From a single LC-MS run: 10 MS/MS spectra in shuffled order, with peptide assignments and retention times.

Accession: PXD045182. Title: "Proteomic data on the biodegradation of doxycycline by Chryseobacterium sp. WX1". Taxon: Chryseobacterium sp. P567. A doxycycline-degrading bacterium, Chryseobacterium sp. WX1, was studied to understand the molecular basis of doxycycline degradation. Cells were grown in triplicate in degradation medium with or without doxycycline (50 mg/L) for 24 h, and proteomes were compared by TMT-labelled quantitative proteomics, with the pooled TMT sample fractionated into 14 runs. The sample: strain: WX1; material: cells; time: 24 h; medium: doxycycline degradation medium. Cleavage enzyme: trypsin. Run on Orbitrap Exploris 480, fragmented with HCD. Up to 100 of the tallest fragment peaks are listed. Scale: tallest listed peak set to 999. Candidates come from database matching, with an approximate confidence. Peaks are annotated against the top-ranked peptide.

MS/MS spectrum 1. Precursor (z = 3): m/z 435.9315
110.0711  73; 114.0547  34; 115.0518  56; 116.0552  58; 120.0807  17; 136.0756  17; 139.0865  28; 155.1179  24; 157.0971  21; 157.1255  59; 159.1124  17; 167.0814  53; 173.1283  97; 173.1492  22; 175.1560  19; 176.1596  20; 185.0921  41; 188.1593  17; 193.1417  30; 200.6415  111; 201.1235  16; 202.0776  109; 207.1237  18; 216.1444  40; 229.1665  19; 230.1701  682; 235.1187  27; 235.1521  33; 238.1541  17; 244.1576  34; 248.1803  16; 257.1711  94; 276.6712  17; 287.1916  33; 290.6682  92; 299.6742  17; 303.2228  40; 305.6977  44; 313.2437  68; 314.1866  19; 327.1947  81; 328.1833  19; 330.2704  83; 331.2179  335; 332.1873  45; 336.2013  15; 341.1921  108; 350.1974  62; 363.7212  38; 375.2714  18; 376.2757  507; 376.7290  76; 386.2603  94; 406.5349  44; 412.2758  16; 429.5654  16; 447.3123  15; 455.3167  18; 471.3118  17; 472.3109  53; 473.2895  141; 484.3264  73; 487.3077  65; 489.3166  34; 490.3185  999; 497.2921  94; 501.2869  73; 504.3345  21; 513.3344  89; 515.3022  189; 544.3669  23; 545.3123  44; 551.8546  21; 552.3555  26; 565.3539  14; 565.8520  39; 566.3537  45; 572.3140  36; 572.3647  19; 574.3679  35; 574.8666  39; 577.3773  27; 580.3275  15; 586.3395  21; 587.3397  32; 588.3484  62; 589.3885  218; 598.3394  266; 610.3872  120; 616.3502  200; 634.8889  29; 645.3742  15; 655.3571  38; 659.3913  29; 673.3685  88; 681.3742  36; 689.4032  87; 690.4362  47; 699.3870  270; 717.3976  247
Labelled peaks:
| m/z | ion |
|---|---|
| 376.2757 | y(1) +K[+229.1629] |
| 490.3185 | y(2) +N |
| 589.3885 | y(3) +V |
| 690.4362 | y(4) +T |
| 331.2179 | b(1) +[+229.1629]-T |
| 515.3022 | b(3) +PS |
| 616.3502 | b(4) +T |
| 717.3976 | b(5) +T |
| 472.3109 | y(2)-H2O |
| 473.2895 | y(2)-NH3 |
| 572.3647 | y(3)-NH3 |
| 497.2921 | b(3)-H2O |
| 598.3394 | b(4)-H2O |
| 699.3870 | b(5)-H2O |
| 303.2228 | a(1) |
| 487.3077 | a(3) |
| 689.4032 | a(5) |
| 157.0971 | int(PS-CO) |
| 167.0814 | int(PS-H2O) |
| 173.1283 | int(TV-CO) |
| 185.0921 | int(PS) |
| 201.1235 | int(TV) |
| 230.1701 | whole tag |
Likeliest peptide: [+229.1629]-TPSTTVNK[+229.1629] (99%)
RT (min): 17.1

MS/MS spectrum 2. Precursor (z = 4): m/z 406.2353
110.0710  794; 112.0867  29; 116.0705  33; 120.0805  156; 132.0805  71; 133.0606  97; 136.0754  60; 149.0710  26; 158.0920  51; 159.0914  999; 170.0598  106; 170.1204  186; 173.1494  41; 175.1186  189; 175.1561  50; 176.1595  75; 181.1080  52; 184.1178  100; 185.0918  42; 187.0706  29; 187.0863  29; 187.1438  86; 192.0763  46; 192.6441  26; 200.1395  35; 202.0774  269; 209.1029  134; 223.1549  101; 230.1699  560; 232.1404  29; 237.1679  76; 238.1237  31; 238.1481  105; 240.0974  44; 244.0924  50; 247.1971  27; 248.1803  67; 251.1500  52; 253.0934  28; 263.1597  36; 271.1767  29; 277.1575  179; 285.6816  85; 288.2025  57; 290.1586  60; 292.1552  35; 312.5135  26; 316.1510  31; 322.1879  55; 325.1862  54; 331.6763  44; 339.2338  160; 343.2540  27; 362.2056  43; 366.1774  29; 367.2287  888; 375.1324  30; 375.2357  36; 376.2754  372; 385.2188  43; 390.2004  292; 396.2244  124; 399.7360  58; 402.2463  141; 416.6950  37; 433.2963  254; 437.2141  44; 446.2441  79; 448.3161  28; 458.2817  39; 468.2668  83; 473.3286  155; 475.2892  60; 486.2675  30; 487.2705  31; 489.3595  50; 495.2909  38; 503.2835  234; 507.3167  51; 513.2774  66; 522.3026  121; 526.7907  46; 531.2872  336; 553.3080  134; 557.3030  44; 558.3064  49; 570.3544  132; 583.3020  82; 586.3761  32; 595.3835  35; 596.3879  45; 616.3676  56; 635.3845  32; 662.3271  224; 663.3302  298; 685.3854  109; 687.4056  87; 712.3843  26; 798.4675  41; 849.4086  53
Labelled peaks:
| m/z | ion |
|---|---|
| 376.2754 | y(1) +K[+229.1629] |
| 433.2963 | y(2) +G |
| 570.3544 | y(3) +H |
| 285.6816 | y(3)++ |
| 685.3854 | y(4) +D |
| 798.4675 | y(5) +I |
| 399.7360 | y(5)++ |
| 468.2668 | y(6)++ +H |
| 312.5135 | y(6)+++ |
| 390.2004 | b(1) +[+229.1629]-C[+57.0215] |
| 503.2835 | b(2) +I |
| 616.3676 | b(3) +I |
| 687.4056 | b(4) +A |
| 526.7907 | b(7)++ +HID |
| 362.2056 | a(1) |
| 475.2892 | a(2) |
| 322.1879 | int(IAH) |
| 366.1774 | int(HID) |
| 437.2141 | int(AHID) |
| 110.0710 | immonium H |
| 230.1699 | whole tag |
Likeliest peptide: [+229.1629]-C[+57.0215]IIAHIDHGK[+229.1629] (99%)
RT (min): 22.5

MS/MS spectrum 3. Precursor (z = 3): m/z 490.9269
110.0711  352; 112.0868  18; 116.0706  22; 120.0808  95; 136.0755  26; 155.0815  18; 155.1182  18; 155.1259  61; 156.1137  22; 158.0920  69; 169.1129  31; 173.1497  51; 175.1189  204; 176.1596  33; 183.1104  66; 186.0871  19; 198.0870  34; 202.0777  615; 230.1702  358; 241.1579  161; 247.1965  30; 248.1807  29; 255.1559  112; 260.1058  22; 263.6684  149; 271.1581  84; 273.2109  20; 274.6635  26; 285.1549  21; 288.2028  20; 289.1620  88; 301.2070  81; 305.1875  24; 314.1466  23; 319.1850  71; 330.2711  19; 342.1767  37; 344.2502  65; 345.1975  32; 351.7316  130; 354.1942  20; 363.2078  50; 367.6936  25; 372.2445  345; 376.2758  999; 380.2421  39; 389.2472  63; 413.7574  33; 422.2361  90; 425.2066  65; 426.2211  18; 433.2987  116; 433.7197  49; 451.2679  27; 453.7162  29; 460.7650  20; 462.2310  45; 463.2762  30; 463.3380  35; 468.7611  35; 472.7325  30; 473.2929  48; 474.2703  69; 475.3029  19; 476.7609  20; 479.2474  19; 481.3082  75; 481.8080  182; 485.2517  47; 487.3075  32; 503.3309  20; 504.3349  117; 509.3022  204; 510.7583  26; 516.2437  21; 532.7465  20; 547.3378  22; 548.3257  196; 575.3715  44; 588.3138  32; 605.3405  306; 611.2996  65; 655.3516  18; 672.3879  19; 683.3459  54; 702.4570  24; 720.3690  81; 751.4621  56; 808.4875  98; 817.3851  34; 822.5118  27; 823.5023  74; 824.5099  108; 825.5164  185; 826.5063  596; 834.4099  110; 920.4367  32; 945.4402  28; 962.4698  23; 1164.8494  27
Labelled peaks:
| m/z | ion |
|---|---|
| 175.1189 | y(1) +R |
| 288.2028 | y(2) +I |
| 451.2679 | y(3) +Y |
| 274.6635 | y(4)++ +P |
| 605.3405 | y(5) +G |
| 720.3690 | y(6) +D |
| 834.4099 | y(7) +N |
| 962.4698 | y(8) +Q |
| 301.2070 | b(1) +[+229.1629]-A |
| 372.2445 | b(2) +A |
| 509.3022 | b(3) +H |
| 255.1559 | b(3)++ |
| 319.1850 | b(4)++ +Q |
| 433.7197 | b(6)++ +ND |
| 462.2310 | b(7)++ +G |
| 510.7583 | b(8)++ +P |
| 158.0920 | y(1)-NH3 |
| 588.3138 | y(5)-NH3 |
| 817.3851 | y(7)-NH3 |
| 945.4402 | y(8)-NH3 |
| 472.7325 | y(8)-H2O++ |
| 367.6936 | b(5)-NH3++ |
| 425.2066 | b(6)-NH3++ |
| 453.7162 | b(7)-NH3++ |
| 273.2109 | a(1) |
| 344.2502 | a(2) |
| 481.3082 | a(3) |
| 485.2517 | p-NH3+++ |
| 110.0711 | immonium H |
| 112.0868 | immonium R-NH3 |
| 136.0755 | immonium Y |
| 230.1702 | whole tag |
Likeliest peptide: [+229.1629]-AAHQNDGPYIR (99%)
RT (min): 13.2

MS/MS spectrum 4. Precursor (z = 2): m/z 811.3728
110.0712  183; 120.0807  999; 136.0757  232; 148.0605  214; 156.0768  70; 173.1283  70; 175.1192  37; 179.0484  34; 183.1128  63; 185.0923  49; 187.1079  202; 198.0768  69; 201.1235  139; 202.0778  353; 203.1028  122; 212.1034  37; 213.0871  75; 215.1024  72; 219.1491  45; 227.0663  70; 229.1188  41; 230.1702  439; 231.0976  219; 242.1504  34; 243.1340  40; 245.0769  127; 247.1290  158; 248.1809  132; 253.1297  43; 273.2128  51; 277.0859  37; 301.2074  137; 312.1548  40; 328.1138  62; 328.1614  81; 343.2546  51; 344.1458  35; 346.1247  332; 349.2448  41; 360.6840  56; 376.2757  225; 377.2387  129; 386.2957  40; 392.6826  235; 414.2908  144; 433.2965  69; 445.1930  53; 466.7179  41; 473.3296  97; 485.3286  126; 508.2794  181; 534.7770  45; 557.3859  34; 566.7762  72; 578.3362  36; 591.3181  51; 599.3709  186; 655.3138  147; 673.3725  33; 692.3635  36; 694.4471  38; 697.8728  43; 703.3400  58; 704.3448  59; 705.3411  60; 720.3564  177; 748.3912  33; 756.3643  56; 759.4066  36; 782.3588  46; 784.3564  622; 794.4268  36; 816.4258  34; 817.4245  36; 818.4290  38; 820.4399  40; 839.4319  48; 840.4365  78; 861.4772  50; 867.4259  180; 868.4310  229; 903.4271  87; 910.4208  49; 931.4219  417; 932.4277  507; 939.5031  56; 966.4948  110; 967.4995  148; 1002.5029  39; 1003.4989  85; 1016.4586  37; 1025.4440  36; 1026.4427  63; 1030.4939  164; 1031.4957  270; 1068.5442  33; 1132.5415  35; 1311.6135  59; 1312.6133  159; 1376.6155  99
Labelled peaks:
| m/z | ion |
|---|---|
| 148.0605 | y(1) +E |
| 247.1290 | y(2) +V |
| 377.2387 | b(1) +[+229.1629]-F |
| 508.2794 | b(2) +M |
| 655.3138 | b(3) +M[+15.9949] |
| 784.3564 | b(4) +E |
| 931.4219 | b(5) +F |
| 1030.4939 | b(6) +V |
| 229.1188 | y(2)-H2O |
| 344.1458 | y(3)-H2O |
| 591.3181 | b(3)-CH4SO |
| 720.3564 | b(4)-CH4SO |
| 867.4259 | b(5)-CH4SO |
| 966.4948 | b(6)-CH4SO |
| 1311.6135 | b(9)-CH4SO |
| 349.2448 | a(1) |
| 756.3643 | a(4) |
| 903.4271 | a(5) |
| 1002.5029 | a(6) |
| 328.1138 | int(TED-H2O) |
| 346.1247 | int(TED) |
| 445.1930 | int(VTED) |
| 120.0807 | immonium F |
| 230.1702 | whole tag |
Likeliest peptide: [+229.1629]-FMM[+15.9949]EFVTEDVE (98%)
RT (min): 40.6

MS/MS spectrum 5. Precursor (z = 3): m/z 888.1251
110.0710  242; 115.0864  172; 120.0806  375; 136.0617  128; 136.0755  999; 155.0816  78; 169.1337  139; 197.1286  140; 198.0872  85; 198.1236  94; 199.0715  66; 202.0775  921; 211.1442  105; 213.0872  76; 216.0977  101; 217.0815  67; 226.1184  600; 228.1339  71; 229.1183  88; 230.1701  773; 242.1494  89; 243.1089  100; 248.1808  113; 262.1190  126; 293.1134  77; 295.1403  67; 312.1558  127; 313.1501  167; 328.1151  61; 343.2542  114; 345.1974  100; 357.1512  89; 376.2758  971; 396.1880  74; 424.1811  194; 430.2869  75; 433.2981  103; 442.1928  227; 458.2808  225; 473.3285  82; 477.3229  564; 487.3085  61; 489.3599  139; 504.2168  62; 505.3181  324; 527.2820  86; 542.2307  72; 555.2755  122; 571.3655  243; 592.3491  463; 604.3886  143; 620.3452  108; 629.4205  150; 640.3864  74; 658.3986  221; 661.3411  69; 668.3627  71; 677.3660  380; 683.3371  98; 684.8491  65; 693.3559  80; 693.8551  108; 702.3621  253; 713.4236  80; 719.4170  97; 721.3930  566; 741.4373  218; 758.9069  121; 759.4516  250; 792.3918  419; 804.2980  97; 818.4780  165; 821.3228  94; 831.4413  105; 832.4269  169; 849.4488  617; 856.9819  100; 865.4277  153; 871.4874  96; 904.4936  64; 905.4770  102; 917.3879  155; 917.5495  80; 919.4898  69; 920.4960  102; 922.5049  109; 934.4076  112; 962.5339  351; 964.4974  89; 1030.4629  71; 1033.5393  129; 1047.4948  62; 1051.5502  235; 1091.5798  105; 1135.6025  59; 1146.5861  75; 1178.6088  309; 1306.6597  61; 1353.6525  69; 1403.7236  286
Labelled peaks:
| m/z | ion |
|---|---|
| 376.2758 | y(1) +K[+229.1629] |
| 477.3229 | y(2) +T |
| 592.3491 | y(3) +D |
| 721.3930 | y(4) +E |
| 849.4488 | y(5) +Q |
| 962.5339 | y(6) +L |
| 1091.5798 | y(7) +E |
| 1178.6088 | y(8) +S |
| 1306.6597 | y(9) +Q |
| 1403.7236 | y(10) +P |
| 702.3621 | y(10)++ |
| 758.9069 | y(11)++ +L |
| 262.1190 | b(2) +FN |
| 504.2168 | b(4) +NQ |
| 821.3228 | b(7) +MGE |
| 934.4076 | b(8) +I |
| 1047.4948 | b(9) +L |
| 831.4413 | y(5)-H2O |
| 832.4269 | y(5)-NH3 |
| 693.3559 | y(10)-H2O++ |
| 693.8551 | y(10)-NH3++ |
| 1135.6025 | y(18)-NH3++ |
| 804.2980 | b(7)-NH3 |
| 917.3879 | b(8)-NH3 |
| 1030.4629 | b(9)-NH3 |
| 295.1403 | int(PQS-H2O) |
| 313.1501 | int(PQS) |
| 357.1512 | int(NNQ) |
| 442.1928 | int(PQSE) |
| 555.2755 | int(PQSEL) |
| 683.3371 | int(PQSELQ) |
| 120.0806 | immonium F |
| 230.1701 | whole tag |
Likeliest peptide: FNNQMGEILVLPQSELQEDTK[+229.1629] (99%)
RT (min): 39.4

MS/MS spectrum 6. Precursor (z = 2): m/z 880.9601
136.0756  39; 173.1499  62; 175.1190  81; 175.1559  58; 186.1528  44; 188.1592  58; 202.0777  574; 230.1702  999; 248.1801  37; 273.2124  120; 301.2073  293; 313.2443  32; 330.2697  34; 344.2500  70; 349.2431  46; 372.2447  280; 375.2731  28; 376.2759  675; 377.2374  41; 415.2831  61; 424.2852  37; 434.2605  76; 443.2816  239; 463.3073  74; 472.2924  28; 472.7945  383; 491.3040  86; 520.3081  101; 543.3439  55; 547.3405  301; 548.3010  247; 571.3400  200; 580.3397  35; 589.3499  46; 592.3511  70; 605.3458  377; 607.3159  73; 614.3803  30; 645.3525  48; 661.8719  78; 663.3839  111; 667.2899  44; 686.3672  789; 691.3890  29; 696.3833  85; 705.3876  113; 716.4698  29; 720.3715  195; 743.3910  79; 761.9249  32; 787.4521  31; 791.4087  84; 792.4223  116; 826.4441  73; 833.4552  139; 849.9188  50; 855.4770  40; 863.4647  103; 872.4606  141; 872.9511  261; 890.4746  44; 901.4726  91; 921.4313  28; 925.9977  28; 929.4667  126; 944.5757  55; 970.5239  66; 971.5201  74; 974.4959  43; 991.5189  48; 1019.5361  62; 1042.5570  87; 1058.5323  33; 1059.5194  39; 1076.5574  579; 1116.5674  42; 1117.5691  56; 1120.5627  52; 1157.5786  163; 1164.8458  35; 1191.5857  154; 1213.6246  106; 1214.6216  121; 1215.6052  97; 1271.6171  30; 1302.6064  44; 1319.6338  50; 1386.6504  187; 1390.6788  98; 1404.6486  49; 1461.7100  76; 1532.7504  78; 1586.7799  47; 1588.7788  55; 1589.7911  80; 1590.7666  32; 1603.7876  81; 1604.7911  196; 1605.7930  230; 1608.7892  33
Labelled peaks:
| m/z | ion |
|---|---|
| 376.2759 | y(1) +K[+229.1629] |
| 547.3405 | y(3) +GN |
| 791.4087 | y(5) +EN[+0.9840] |
| 1116.5674 | y(8) +PLD |
| 1213.6246 | y(9) +P |
| 607.3159 | y(9)++ |
| 377.2374 | b(1) +[+229.1629]-F |
| 434.2605 | b(2) +G |
| 548.3010 | b(3) +N |
| 645.3525 | b(4) +P |
| 970.5239 | b(7) +PLD |
| 1271.6171 | b(10) +EN[+0.9840]G |
| 349.2431 | a(1) |
| 520.3081 | a(3) |
| 872.4606 | p-NH3++ |
| 230.1702 | whole tag |
| 971.5201 | b(7) isotope |
| 1117.5691 | y(8) isotope |
| 1214.6216 | y(9) isotope |
Likeliest peptide: [+229.1629]-FGNPPLDEN[+0.9840]GNK[+229.1629] (95%)
RT (min): 28.1

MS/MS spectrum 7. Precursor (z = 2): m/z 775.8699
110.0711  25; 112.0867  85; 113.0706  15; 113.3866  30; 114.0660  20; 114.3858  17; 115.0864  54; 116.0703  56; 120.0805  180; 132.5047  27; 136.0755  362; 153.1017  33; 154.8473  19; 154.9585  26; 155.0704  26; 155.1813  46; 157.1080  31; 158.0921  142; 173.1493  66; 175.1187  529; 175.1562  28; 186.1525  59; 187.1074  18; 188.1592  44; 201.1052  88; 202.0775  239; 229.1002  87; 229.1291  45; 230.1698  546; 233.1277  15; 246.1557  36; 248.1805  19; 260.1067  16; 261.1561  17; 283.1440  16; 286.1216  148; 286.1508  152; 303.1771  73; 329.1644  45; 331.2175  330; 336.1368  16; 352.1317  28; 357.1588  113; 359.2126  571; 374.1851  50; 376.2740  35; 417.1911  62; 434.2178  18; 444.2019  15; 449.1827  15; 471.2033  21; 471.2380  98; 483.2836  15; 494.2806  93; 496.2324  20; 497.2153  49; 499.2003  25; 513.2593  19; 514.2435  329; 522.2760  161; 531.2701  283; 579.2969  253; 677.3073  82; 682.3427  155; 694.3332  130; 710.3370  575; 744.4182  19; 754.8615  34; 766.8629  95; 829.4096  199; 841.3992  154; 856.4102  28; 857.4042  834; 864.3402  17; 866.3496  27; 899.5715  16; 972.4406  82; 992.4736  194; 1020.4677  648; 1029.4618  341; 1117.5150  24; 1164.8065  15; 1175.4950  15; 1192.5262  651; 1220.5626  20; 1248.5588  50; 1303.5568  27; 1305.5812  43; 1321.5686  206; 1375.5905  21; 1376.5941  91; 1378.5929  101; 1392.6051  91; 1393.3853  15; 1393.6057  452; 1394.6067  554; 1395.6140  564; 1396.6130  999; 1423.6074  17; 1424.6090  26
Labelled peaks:
| m/z | ion |
|---|---|
| 175.1187 | y(1) +R |
| 246.1557 | y(2) +A |
| 303.1771 | y(3) +G |
| 434.2178 | y(4) +M |
| 531.2701 | y(5) +P |
| 694.3332 | y(6) +Y |
| 841.3992 | y(7) +F |
| 972.4406 | y(8) +M |
| 1029.4618 | y(9) +G |
| 1192.5262 | y(10) +Y |
| 359.2126 | b(1) +[+229.1629]-E |
| 522.2760 | b(2) +Y |
| 579.2969 | b(3) +G |
| 710.3370 | b(4) +M |
| 857.4042 | b(5) +F |
| 1020.4677 | b(6) +Y |
| 1117.5150 | b(7) +P |
| 1248.5588 | b(8) +M |
| 1305.5812 | b(9) +G |
| 157.1080 | y(1)-H2O |
| 158.0921 | y(1)-NH3 |
| 229.1291 | y(2)-NH3 |
| 286.1508 | y(3)-NH3 |
| 417.1911 | y(4)-NH3 |
| 514.2435 | y(5)-NH3 |
| 677.3073 | y(6)-NH3 |
| 1175.4950 | y(10)-NH3 |
| 331.2175 | a(1) |
| 494.2806 | a(2) |
| 682.3427 | a(4) |
| 829.4096 | a(5) |
| 992.4736 | a(6) |
| 1220.5626 | a(8) |
| 766.8629 | p-H2O++ |
| 201.1052 | int(PM-CO) |
| 229.1002 | int(PM) |
| 260.1067 | int(MGA) |
| 286.1216 | int(PMG) |
| 336.1368 | int(GMF) |
| 352.1317 | int(YGM) |
| 357.1588 | int(PMGA) |
| 449.1827 | int(YPMG) |
| 499.2003 | int(YGMF) |
| 112.0867 | immonium R-NH3 |
| 120.0805 | immonium F |
| 136.0755 | immonium Y |
| 230.1698 | whole tag |
Likeliest peptide: [+229.1629]-EYGMFYPMGAR (99%)
RT (min): 34.3

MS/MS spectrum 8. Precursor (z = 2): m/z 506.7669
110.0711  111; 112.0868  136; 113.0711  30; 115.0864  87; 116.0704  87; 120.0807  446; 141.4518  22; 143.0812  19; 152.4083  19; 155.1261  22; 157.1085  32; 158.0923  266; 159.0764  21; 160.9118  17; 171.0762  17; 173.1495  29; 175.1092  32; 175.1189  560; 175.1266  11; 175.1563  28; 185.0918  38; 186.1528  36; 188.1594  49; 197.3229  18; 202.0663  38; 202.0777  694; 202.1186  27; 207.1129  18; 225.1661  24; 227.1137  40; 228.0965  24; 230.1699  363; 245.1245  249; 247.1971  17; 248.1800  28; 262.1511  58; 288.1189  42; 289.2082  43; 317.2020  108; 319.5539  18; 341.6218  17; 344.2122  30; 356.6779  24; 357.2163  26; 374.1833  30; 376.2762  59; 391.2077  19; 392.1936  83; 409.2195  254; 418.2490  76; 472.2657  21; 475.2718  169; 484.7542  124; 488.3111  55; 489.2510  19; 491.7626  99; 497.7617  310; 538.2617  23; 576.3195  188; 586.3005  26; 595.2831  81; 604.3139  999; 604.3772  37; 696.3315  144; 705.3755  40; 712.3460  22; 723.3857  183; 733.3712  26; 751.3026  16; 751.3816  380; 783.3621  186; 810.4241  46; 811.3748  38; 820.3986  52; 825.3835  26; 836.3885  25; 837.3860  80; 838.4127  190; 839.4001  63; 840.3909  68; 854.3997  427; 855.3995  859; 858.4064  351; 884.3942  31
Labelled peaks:
| m/z | ion |
|---|---|
| 175.1189 | y(1) +R |
| 262.1511 | y(2) +S |
| 409.2195 | y(3) +F |
| 538.2617 | y(4) +E |
| 595.2831 | y(5) +G |
| 696.3315 | y(6) +T |
| 317.2020 | b(1) +[+229.1629]-S |
| 418.2490 | b(2) +T |
| 475.2718 | b(3) +G |
| 604.3139 | b(4) +E |
| 751.3816 | b(5) +F |
| 838.4127 | b(6) +S |
| 157.1085 | y(1)-H2O |
| 158.0923 | y(1)-NH3 |
| 245.1245 | y(2)-NH3 |
| 391.2077 | y(3)-H2O |
| 392.1936 | y(3)-NH3 |
| 586.3005 | b(4)-H2O |
| 733.3712 | b(5)-H2O |
| 820.3986 | b(6)-H2O |
| 289.2082 | a(1) |
| 576.3195 | a(4) |
| 723.3857 | a(5) |
| 810.4241 | a(6) |
| 497.7617 | p-H2O++ |
| 159.0764 | int(TG) |
| 288.1189 | int(TGE) |
| 112.0868 | immonium R-NH3 |
| 120.0807 | immonium F |
| 230.1699 | whole tag |
Likeliest peptide: [+229.1629]-STGEFSR (99%)
RT (min): 13.0

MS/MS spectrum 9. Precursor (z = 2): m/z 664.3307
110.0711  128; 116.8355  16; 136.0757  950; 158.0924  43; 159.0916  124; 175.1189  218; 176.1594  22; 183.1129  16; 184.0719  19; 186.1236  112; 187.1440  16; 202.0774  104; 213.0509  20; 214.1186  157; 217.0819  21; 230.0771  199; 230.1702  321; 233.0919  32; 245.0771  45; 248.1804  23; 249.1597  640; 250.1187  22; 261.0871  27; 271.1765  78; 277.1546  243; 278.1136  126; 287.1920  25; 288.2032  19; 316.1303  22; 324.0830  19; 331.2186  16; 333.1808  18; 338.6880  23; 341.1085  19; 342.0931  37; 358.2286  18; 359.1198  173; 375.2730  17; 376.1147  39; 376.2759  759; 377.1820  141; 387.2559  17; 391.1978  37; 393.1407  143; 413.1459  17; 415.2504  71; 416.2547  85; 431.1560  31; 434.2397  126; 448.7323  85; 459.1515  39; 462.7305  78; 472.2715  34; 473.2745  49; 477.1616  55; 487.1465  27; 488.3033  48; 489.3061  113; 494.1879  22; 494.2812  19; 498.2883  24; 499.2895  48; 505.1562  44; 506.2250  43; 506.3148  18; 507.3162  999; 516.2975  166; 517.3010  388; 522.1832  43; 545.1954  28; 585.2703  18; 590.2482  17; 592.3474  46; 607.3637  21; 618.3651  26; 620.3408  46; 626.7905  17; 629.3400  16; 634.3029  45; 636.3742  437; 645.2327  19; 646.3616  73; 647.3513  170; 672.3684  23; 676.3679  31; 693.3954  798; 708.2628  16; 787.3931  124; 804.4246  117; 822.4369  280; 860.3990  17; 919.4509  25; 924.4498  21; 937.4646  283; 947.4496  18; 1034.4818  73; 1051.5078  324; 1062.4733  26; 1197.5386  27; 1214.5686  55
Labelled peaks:
| m/z | ion |
|---|---|
| 376.2759 | y(1) +K[+229.1629] |
| 507.3162 | y(2) +M |
| 693.3954 | y(3) +W |
| 822.4369 | y(4) +E |
| 937.4646 | y(5) +D |
| 1051.5078 | y(6) +N |
| 1214.5686 | y(7) +Y |
| 277.1546 | b(2) +IY |
| 391.1978 | b(3) +N |
| 506.2250 | b(4) +D |
| 489.3061 | y(2)-H2O |
| 676.3679 | y(3)-NH3 |
| 804.4246 | y(4)-H2O |
| 919.4509 | y(5)-H2O |
| 1034.4818 | y(6)-NH3 |
| 1197.5386 | y(7)-NH3 |
| 249.1597 | a(2) |
| 217.0819 | int(DE-CO) |
| 230.0771 | int(ND) |
| 245.0771 | int(DE) |
| 250.1187 | int(YN-CO) |
| 278.1136 | int(YN) |
| 316.1303 | int(EW) |
| 341.1085 | int(NDE-H2O) |
| 359.1198 | int(NDE) |
| 393.1407 | int(YND) |
| 413.1459 | int(DEW-H2O) |
| 431.1560 | int(DEW) |
| 522.1832 | int(YNDE) |
| 545.1954 | int(NDEW) |
| 136.0757 | immonium Y |
| 159.0916 | immonium W |
| 230.1702 | whole tag |
Likeliest peptide: IYNDEWMK[+229.1629] (99%)
RT (min): 26.9

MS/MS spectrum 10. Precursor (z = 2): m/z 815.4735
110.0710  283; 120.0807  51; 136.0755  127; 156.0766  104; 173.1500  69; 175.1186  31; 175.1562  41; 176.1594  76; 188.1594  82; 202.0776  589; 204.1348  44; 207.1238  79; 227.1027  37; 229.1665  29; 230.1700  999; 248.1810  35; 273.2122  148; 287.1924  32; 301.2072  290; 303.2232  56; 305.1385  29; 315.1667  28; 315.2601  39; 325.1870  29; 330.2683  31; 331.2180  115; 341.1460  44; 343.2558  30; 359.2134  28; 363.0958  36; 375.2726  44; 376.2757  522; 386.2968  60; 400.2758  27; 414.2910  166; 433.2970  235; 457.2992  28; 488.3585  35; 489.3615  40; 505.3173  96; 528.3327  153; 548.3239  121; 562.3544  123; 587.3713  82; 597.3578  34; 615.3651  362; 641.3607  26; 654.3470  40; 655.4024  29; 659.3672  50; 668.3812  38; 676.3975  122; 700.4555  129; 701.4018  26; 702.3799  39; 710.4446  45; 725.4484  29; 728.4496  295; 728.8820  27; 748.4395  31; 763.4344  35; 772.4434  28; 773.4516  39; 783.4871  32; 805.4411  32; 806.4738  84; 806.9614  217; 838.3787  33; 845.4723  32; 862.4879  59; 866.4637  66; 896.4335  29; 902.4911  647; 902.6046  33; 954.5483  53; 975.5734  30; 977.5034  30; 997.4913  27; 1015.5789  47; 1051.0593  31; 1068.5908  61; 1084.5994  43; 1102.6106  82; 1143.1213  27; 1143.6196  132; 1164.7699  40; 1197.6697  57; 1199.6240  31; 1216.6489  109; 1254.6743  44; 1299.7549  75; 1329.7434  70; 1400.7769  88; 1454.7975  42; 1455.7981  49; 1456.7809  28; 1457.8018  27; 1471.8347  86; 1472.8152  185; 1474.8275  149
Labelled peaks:
| m/z | ion |
|---|---|
| 376.2757 | y(1) +K[+229.1629] |
| 562.3544 | y(2) +W |
| 676.3975 | y(3) +N |
| 805.4411 | y(4) +E |
| 902.4911 | y(5) +P |
| 1015.5789 | y(6) +L |
| 1102.6106 | y(7) +S |
| 1216.6489 | y(8) +N |
| 1329.7434 | y(9) +I |
| 301.2072 | b(1) +[+229.1629]-A |
| 414.2910 | b(2) +I |
| 528.3327 | b(3) +N |
| 615.3651 | b(4) +S |
| 728.4496 | b(5) +L |
| 954.5483 | b(7) +PE |
| 1068.5908 | b(8) +N |
| 1254.6743 | b(9) +W |
| 659.3672 | y(3)-NH3 |
| 1084.5994 | y(7)-H2O |
| 1199.6240 | y(8)-NH3 |
| 597.3578 | b(4)-H2O |
| 710.4446 | b(5)-H2O |
| 273.2122 | a(1) |
| 386.2968 | a(2) |
| 587.3713 | a(4) |
| 700.4555 | a(5) |
| 806.4738 | p-H2O++ |
| 806.9614 | p-NH3++ |
| 227.1027 | int(PE) |
| 315.1667 | int(INS) |
| 341.1460 | int(PEN) |
| 230.1700 | whole tag |
Likeliest peptide: [+229.1629]-AINSLPENWK[+229.1629] (99%)
RT (min): 33.9